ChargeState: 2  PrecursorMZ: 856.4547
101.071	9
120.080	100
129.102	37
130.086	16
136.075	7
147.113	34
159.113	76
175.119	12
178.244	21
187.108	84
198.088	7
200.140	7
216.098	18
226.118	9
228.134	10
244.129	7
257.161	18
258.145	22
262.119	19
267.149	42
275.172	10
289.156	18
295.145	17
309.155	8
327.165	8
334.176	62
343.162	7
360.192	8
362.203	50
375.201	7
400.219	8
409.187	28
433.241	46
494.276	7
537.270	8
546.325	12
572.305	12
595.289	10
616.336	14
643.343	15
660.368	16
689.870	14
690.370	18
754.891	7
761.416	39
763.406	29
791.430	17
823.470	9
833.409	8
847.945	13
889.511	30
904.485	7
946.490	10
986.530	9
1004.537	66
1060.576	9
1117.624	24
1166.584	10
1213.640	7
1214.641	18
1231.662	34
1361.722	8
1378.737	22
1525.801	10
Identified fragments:
147.113 y1 +K
275.172 y2 +Q
362.203 y3 +S
433.241 y4 +A
546.325 y5 +I
660.368 y6 +N
761.416 y7 +T
889.511 y8 +K
1004.537 y9 +D
1117.624 y10 +I
1231.662 y11 +N
616.336 y11++
1378.737 y12 +F
689.870 y12++
1525.801 y13 +F
763.406 y13++
187.108 b2 +SV
334.176 b3 +F
595.289 b5 +FN
1166.584 b10
129.102 y1-H2O
130.086 y1-NH3
257.161 y2-H2O
258.145 y2-NH3
643.343 y6-NH3
986.530 y9-H2O
1214.641 y11-NH3
754.891 y13-NH3++
159.113 a2
847.945 precursor-NH3++
198.088 int. TN-H2O
200.140 int. NI-CO
216.098 int. TN
228.134 int. NI
244.129 int. DK
262.119 int. FN
267.149 int. FF-CO
295.145 int. FF
343.162 int. NID
375.201 int. FNI
400.219 int. TNIA
409.187 int. FFN
101.071 imm Q
120.080 imm F
690.370 y12++ isotope
Interpretation: SVFFNIDKTNIASQK
ID confidence: 99%
Other contenders: -
Mods: none
Elemental formula: C77H122N20O24
Calculated monoisotopic mass: 1710.8941 Da
Precursor mass error: +0.4 ppm
Matched intensity: 86%
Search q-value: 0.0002
Measured neutral mass: 1710.895 Da

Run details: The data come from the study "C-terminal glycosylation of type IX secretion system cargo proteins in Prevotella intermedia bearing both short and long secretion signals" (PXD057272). The sample derives from Prevotella intermedia ATCC 25611 = DSM 20706. For digestion, trypsin was used. These spectra were measured on Orbitrap Fusion Lumos.